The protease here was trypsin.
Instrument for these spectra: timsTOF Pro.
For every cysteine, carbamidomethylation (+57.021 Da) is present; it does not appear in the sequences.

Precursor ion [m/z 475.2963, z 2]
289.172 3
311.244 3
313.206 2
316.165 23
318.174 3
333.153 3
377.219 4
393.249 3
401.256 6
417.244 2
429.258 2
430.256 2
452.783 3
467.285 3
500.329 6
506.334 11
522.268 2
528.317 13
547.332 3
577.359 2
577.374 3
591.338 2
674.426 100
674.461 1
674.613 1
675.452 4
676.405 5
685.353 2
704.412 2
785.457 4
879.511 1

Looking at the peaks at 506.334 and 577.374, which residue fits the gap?
The difference is 71.040, which corresponds to alanine (A), residue mass 71.037.

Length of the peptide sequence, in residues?
8 residues.

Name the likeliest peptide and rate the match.
  FKPAFLVK (99%)

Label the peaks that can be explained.
506.334 is y4; 577.374 is y5; 674.426 is y6; 591.338 is b5; 704.412 is b6; 393.249 is y7-NH3^2; 785.457 is b7-H2O; 316.165 is int PAF; 528.317 is int PAFLV